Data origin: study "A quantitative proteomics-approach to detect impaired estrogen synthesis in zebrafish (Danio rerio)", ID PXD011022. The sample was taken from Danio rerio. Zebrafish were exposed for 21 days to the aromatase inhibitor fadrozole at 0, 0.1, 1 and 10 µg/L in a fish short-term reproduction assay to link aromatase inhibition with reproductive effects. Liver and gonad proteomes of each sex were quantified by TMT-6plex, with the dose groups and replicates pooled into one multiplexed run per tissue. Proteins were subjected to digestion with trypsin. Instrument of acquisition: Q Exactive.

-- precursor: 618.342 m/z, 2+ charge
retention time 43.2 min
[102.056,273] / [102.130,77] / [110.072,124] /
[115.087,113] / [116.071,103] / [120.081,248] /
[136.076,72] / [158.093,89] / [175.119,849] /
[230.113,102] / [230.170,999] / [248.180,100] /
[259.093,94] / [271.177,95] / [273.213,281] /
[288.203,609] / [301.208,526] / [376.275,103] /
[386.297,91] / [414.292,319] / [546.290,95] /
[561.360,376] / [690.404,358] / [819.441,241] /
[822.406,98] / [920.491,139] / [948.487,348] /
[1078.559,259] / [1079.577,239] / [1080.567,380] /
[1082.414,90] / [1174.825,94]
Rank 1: [TMT6plex]-AIFEEELR, very strong, 99%
Calculated mass: 1234.6760 Da | Bond coverage: 7 of 7 | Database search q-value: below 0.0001 | Species: Danio rerio | Order not fixed by the main ion series: none
Peaks accounted for:
imm. E 102.056
imm. F 120.081
y1-NH3 158.093
y1 175.119
intact tag 230.170
internal-EE 259.093
y2-NH3 271.177
a1 273.213
y2 288.203
b1 301.208
a2 386.297
b2 414.292
y4 546.290
b3 561.360
b4 690.404
b5 819.441
y6 822.406
a6 920.491
b6 948.487